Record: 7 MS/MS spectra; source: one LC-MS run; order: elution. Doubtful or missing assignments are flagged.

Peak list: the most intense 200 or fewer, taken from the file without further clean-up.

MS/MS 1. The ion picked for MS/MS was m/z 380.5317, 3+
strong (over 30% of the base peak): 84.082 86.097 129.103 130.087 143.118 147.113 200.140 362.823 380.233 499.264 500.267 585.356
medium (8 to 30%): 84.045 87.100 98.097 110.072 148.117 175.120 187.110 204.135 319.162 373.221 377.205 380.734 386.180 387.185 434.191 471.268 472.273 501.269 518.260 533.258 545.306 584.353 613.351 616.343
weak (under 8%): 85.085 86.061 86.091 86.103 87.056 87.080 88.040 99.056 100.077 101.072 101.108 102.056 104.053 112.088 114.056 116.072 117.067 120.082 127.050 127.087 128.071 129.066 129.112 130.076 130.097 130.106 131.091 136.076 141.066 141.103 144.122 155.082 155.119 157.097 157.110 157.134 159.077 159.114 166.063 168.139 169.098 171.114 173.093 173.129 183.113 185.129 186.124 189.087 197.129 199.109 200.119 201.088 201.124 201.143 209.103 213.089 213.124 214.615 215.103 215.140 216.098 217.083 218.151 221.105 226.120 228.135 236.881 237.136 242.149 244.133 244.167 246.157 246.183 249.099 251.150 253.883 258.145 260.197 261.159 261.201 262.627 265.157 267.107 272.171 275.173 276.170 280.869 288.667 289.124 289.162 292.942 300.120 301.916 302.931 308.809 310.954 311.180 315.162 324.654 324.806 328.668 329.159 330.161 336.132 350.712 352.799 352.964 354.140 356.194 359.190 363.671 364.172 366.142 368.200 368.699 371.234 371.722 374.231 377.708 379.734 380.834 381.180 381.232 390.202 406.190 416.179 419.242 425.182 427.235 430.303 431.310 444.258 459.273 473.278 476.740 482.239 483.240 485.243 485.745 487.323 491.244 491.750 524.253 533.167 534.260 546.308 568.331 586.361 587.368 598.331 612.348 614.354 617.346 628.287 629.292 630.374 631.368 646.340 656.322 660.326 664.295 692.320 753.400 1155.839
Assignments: 86.097 is immonium L/I, 143.118 is a1, 110.072 is immonium H, 616.343 is y6, 545.306 is y5, 373.221 is y3, 377.205 is y7++, 175.120 is y1, 387.185 is b3, 84.045 is immonium E-H2O, 444.258 is y4, 102.056 is immonium E, 354.140 is int. SEH, 377.708 is y7++ iso1, 368.200 is y7-H2O++, 112.088 is immonium R-NH3, 617.346 is y6 iso1, 336.132 is int. SEH-H2O, 144.122 is a1 iso1, 546.308 is y5 iso1, 356.194 is y3-NH3, 485.243 is y9++, 258.145 is b2, 483.240 is b9++, 262.627 is b4++, 130.076 is y2-NH3++, 598.331 is y6-H2O, 359.190 is a3, 753.400 is y7, 524.253 is b4, 276.170 is y2, 171.114 is b1, 157.110 is y1-H2O, 425.182 is int. SEHA, 427.235 is y4-NH3, 485.745 is y9++ iso1, 368.699 is y7-H2O++ iso1
Interpretation: (+57.02)-LSEHATAPTR
Assignment confidence: 65%

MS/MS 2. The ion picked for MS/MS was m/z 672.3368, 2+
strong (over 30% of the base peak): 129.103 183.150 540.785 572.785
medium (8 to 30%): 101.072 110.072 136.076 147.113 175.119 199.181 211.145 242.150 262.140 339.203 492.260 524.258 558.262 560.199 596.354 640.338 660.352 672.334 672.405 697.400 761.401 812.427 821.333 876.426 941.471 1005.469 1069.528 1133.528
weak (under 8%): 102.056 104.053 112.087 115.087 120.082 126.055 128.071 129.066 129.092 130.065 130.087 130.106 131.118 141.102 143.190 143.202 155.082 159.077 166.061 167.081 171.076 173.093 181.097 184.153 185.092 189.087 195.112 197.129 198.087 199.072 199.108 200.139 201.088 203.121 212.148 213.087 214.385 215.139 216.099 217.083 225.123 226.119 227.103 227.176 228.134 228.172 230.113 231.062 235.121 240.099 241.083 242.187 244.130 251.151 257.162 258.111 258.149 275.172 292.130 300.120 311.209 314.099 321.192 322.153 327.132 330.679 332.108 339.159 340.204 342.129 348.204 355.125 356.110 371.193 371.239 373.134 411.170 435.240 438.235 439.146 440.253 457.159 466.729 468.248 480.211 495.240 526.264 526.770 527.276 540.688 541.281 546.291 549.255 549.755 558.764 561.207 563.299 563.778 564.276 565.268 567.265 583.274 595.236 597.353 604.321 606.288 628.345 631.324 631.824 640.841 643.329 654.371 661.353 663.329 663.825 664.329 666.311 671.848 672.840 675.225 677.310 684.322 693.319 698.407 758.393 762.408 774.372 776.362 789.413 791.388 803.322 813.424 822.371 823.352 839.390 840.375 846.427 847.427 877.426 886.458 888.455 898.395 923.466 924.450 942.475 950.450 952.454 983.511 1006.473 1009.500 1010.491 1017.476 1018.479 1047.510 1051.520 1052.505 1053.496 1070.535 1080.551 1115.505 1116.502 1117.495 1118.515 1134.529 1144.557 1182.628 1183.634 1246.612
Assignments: 183.150 is a2, 211.145 is b2, 660.352 is y5, 672.334 is parent++, 339.203 is b3, 1069.528 is y9-CH4SO, 1005.469 is y8, 941.471 is y8-CH4SO, 101.072 is immonium Q, 175.119 is y1, 596.354 is y5-CH4SO, 558.262 is y9-H2O++, 761.401 is y6, 697.400 is y6-CH4SO, 876.426 is y7, 1133.528 is y9, 812.427 is y7-CH4SO, 640.338 is parent-CH4SO++, 583.274 is b5, 468.248 is b4, 330.679 is y5++, 942.475 is y8-CH4SO iso1, 672.840 is parent++ iso1, 1070.535 is y9-CH4SO iso1, 102.056 is immonium E, 558.764 is y9-H2O++ iso1, 661.353 is y5 iso1, 1006.473 is y8 iso1, 1116.502 is y9-NH3, 1134.529 is y9 iso1, 435.240 is y3, 322.153 is y2, 698.407 is y6-CH4SO iso1, 640.841 is parent-CH4SO++ iso1, 762.408 is y6 iso1, 877.426 is y7 iso1, 1246.612 is y10, 184.153 is a2 iso1, 663.825 is parent-NH3++, 112.087 is immonium R-NH3, 597.353 is y5-CH4SO iso1, 813.424 is y7-CH4SO iso1, 340.204 is b3 iso1, 373.134 is int. QED, 565.268 is b5-H2O, 355.125 is int. QED-H2O, 666.311 is b6-H2O, 684.322 is b6, 663.329 is parent-H2O++, 311.209 is a3, 440.253 is a4, 643.329 is y5-NH3, 371.193 is int. LQE, 104.053 is immonium M, 664.329 is parent-NH3++ iso1, 563.299 is y4, 321.192 is b3-H2O, 567.265 is y9++, 212.148 is b2 iso1, 371.239 is y3-CH4SO
Interpretation: PLQEDTPQLM(+15.99)R
Assignment confidence: 99%

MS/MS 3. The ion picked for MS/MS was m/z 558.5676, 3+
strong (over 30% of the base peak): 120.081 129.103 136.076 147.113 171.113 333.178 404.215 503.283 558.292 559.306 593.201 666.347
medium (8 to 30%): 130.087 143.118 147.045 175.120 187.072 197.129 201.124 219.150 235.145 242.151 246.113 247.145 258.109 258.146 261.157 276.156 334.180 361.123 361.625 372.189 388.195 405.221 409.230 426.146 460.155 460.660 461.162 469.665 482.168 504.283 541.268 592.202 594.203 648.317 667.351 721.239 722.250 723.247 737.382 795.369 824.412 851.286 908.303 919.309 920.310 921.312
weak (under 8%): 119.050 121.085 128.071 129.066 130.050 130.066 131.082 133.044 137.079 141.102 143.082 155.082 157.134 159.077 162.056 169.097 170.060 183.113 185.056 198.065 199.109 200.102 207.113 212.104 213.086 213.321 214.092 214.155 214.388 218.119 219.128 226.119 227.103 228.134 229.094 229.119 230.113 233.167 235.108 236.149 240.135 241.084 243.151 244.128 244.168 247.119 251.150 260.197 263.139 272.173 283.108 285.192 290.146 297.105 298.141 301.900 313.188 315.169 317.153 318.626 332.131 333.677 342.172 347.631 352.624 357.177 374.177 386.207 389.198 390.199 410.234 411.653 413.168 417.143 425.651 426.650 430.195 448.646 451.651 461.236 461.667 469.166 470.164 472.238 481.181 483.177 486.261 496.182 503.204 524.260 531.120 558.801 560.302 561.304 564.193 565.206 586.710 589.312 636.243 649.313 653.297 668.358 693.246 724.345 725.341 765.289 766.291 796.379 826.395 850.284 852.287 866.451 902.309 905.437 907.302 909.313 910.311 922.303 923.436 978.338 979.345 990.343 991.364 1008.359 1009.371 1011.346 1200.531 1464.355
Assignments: 136.076 is immonium Y, 404.215 is y4, 666.347 is y6, 503.283 is y5, 333.178 is y3, 129.103 is y1-H2O, 147.113 is y1, 171.113 is b2, 242.151 is b3, 130.087 is y1-NH3, 667.351 is y6 iso1, 258.146 is y2-H2O, 737.382 is y7, 235.145 is int. YV-CO, 721.239 is b7, 405.221 is y4 iso1, 504.283 is y5 iso1, 276.156 is y2, 919.309 is b9-H2O, 258.109 is int. AGE, 187.072 is int. GE, 592.202 is b6, 824.412 is y8, 143.118 is a2, 334.180 is y3 iso1, 263.139 is int. YV, 235.108 is int. AY, 228.134 is int. VAG, 137.079 is immonium Y iso1, 131.082 is int. SA-CO, 169.097 is int. AP, 850.284 is b8, 207.113 is int. AY-CO, 129.066 is int. GA, 159.077 is int. SA, 240.135 is int. AAP, 990.343 is b10-H2O, 1008.359 is b10, 357.177 is int. VAGE, 285.192 is a4, 313.188 is b4, 386.207 is y4-H2O, 143.082 is int. AA, 486.261 is y5-NH3, 693.246 is a7, 668.358 is y6 iso2, 141.102 is int. AP-CO, 236.149 is int. YV-CO iso1, 214.155 is a3, 200.102 is int. GAA, 315.169 is y3-H2O
Interpretation: LGAAPEEESAYVAGEK, carrying an iron(III) ion in place of three protons (+52.911 Da) at an undetermined site
Assignment confidence: 90%

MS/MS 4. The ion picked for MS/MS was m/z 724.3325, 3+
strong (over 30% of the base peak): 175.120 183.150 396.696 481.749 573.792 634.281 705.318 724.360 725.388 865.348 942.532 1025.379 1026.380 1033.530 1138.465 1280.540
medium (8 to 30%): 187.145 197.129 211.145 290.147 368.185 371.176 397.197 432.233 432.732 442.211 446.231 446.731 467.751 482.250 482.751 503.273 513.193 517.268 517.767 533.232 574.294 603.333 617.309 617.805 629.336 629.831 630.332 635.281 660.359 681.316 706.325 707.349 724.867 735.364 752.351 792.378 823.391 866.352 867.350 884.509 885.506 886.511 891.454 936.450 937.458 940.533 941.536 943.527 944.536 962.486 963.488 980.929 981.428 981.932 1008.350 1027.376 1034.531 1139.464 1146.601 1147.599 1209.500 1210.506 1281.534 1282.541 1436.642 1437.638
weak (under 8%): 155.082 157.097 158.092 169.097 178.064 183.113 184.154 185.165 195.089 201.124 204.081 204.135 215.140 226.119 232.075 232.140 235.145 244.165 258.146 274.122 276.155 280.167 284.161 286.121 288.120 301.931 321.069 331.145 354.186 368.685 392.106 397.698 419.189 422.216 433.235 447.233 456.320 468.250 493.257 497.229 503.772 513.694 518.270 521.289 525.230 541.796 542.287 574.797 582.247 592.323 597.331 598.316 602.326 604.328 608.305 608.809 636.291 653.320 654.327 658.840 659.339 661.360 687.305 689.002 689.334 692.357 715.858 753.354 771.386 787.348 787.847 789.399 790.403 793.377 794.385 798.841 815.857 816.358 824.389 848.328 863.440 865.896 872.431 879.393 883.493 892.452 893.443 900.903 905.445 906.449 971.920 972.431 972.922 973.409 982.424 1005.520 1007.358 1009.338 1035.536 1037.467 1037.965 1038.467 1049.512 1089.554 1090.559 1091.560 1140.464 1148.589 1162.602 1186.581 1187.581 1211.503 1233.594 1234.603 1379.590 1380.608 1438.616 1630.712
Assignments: 1025.379 is y8, 183.150 is a2, 865.348 is y7, 481.749 is b10++, 396.696 is b8++, 705.318 is y6, 175.120 is y1, 634.281 is y5, 1138.465 is y9, 1280.540 is y11, 1026.380 is y8 iso1, 1033.530 is b11, 482.250 is b10++ iso1, 211.145 is b2, 866.352 is y7 iso1, 1146.601 is b12, 517.268 is b11++, 1209.500 is y10, 446.231 is b9++, 1281.534 is y11 iso1, 981.428 is y18++ iso1, 397.197 is b8++ iso1, 980.929 is y18++, 533.232 is y4, 1034.531 is b11 iso1, 1139.464 is y9 iso1, 962.486 is b10, 1027.376 is y8 iso2, 1436.642 is y13, 517.767 is b11++ iso1, 981.932 is y18++ iso2, 1147.599 is b12 iso1, 290.147 is y2, 706.325 is y6 iso1, 1210.506 is y10 iso1, 891.454 is b9, 368.185 is b7++, 446.731 is b9++ iso1, 635.281 is y5 iso1, 371.176 is b3, 1437.638 is y13 iso1, 792.378 is b8, 735.364 is b7, 1282.541 is y11 iso2, 442.211 is b4, 482.751 is b10++ iso2, 1008.350 is y8-NH3, 513.193 is y8++, 867.350 is y7 iso2, 963.488 is b10 iso1, 184.154 is a2 iso1, 892.452 is b9 iso1, 787.348 is y14++, 1140.464 is y9 iso2, 1037.965 is y19++ iso1, 232.075 is int. C(+57.02)A, 1037.467 is y19++, 331.145 is int. C(+57.02)AV, 274.122 is int. IC(+57.02), 419.189 is y3, 518.270 is b11++ iso2, 1211.503 is y10 iso2, 368.685 is b7++ iso1, 848.328 is y7-NH3, 1035.536 is b11 iso2, 513.694 is y8++ iso1, 447.233 is b9++ iso2, 793.377 is b8 iso1, 971.920 is y18-H2O++, 158.092 is y1-NH3, 1038.467 is y19++ iso2, 794.385 is b8 iso2, 204.081 is int. C(+57.02)A-CO, 397.698 is b8++ iso2, 787.847 is y14++ iso1, 195.089 is int. GH, 392.106 is int. C(+57.02)C(+57.02)A, 321.069 is int. C(+57.02)C(+57.02), 816.358 is y15++ iso1, 1630.712 is y15, 900.903 is y17++, 687.305 is y6-H2O, 815.857 is y15++, 157.097 is int. VG
Interpretation: PIC(+57.02)AVGHGVAALC(+57.02)C(+57.02)ATNEDR
Assignment confidence: 99%

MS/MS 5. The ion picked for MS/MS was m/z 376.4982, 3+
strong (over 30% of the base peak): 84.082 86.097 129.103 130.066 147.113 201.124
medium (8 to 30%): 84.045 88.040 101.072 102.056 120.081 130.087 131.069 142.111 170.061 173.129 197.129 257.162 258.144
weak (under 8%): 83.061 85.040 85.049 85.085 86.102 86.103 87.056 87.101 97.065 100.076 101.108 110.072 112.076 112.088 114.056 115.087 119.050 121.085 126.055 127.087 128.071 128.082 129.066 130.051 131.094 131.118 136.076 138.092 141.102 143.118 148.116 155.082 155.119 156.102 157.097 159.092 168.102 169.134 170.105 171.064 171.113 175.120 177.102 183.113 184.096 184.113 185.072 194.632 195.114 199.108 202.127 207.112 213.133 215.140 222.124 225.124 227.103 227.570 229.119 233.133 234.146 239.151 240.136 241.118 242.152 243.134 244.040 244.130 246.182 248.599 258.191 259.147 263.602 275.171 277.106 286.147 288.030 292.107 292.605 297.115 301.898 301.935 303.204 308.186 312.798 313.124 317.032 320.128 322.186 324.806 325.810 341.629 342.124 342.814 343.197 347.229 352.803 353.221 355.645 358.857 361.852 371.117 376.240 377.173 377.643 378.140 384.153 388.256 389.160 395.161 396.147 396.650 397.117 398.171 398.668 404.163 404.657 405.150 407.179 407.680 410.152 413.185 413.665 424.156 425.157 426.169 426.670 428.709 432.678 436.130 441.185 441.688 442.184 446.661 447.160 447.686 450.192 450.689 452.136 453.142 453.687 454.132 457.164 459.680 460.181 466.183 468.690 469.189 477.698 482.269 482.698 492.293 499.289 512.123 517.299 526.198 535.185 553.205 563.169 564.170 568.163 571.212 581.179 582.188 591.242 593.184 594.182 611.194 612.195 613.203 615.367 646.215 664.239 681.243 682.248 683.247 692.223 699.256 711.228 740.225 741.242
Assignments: 86.097 is immonium L/I, 201.124 is a2, 84.082 is immonium K-NH3, 147.113 is y1, 129.103 is y1-H2O, 258.144 is y2-NH3, 102.056 is immonium E, 84.045 is immonium E-H2O, 130.087 is y1-NH3, 88.040 is a1, 257.162 is y2-H2O, 101.072 is immonium Q, 388.256 is y3, 275.171 is y2, 499.289 is y4-H2O, 229.119 is b2, 611.194 is b5, 202.127 is a2 iso1, 612.195 is b5 iso1, 259.147 is y2-NH3 iso1, 593.184 is b5-H2O, 101.108 is immonium K, 138.092 is y2++, 85.085 is immonium K-NH3 iso1, 450.192 is y7++, 441.185 is y7-H2O++, 681.243 is y5-H2O, 740.225 is b6, 194.632 is y3++, 148.116 is y1 iso1, 517.299 is y4, 613.203 is b5 iso2, 512.123 is int. SLE(+52.91)E, 85.049 is immonium E-H2O iso1, 699.256 is y5
Interpretation: DLSLEEIQK with an iron(III) ion in place of three protons (+52.911 Da); the site is not settled
Assignment confidence: 90%

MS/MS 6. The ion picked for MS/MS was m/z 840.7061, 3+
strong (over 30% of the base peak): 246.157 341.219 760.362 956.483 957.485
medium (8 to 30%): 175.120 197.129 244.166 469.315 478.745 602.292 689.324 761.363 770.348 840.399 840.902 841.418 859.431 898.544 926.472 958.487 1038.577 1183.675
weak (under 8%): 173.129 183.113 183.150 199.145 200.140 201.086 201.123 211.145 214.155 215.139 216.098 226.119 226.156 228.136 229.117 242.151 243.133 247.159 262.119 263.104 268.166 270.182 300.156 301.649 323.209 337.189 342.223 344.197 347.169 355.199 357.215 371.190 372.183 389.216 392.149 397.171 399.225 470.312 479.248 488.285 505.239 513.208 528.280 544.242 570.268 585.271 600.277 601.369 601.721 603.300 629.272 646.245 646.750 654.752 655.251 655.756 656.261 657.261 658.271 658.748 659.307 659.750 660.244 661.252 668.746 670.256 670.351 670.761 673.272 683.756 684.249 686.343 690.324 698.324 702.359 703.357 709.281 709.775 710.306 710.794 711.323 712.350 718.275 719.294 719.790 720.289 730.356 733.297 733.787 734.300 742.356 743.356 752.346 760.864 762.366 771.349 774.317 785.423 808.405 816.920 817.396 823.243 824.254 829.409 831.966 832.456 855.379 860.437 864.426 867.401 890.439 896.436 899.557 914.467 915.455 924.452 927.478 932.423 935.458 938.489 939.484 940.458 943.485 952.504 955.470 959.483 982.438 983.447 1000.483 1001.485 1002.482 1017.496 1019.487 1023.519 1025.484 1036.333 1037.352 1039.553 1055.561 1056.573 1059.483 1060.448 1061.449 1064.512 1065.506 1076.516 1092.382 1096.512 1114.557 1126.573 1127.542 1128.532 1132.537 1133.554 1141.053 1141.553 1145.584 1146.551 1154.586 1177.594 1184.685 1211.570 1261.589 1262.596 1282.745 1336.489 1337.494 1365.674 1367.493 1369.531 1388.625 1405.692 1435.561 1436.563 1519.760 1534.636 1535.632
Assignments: 956.483 is y10, 957.485 is y10 iso1, 760.362 is y8, 246.157 is y2, 602.292 is y6, 689.324 is y7, 478.745 is y10++, 197.129 is int. VP, 770.348 is b6, 761.363 is y8 iso1, 859.431 is y9, 958.487 is y10 iso2, 175.120 is y1, 742.356 is y8-H2O, 1055.561 is y11, 657.261 is b5, 268.166 is int. PVA, 603.300 is y6 iso1, 479.248 is y10++ iso1, 199.145 is int. VV, 743.356 is y8-H2O iso1, 690.324 is y7 iso1, 860.437 is y9 iso1, 771.349 is b6 iso1, 355.199 is int. PVAS, 1056.573 is y11 iso1, 505.239 is y5, 932.423 is y18++, 183.150 is int. IP-CO, 247.159 is y2 iso1, 762.366 is y8 iso2, 629.272 is a5, 344.197 is int. PFV, 683.756 is b11++, 752.346 is b6-H2O, 528.280 is y11++, 867.401 is b7, 301.649 is y6++, 262.119 is b2, 959.483 is y10 iso3, 211.145 is int. IP
Interpretation: FNEEHIPDSPFVVPVASPSGDAR with an iron(III) ion in place of three protons (+52.911 Da) (unlocalised)
Assignment confidence: 90%

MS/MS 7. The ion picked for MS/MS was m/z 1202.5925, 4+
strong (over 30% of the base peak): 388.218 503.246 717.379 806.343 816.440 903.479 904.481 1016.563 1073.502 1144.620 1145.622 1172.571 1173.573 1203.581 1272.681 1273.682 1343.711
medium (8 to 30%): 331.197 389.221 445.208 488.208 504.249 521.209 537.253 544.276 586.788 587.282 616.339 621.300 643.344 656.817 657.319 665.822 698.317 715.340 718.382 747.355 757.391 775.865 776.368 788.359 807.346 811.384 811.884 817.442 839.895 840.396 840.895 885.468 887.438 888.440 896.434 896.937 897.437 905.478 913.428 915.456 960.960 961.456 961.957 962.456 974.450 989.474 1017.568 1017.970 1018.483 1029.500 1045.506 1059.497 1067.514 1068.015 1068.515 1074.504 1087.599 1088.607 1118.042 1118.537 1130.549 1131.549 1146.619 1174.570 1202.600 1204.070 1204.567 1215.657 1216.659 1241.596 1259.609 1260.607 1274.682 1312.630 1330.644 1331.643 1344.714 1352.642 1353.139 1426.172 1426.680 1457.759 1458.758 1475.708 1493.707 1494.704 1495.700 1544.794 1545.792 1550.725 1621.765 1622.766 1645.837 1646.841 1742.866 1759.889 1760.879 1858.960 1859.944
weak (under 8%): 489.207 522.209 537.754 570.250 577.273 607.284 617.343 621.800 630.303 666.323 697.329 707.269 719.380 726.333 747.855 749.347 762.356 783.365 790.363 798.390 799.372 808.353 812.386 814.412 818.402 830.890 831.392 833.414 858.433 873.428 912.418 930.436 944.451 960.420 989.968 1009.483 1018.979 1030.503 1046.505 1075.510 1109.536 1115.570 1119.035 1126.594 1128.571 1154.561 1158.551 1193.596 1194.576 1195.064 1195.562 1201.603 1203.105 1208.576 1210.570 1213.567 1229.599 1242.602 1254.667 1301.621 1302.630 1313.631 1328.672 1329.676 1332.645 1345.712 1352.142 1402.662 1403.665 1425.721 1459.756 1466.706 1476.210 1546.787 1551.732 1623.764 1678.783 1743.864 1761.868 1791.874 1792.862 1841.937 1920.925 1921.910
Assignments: none made
Interpretation: no reliable match

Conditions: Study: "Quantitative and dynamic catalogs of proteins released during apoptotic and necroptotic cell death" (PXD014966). Organism(s): Homo sapiens. Sample details: time: 7 h; method: label-free. The protease here was trypsin. For these spectra the fragmentation method was HCD.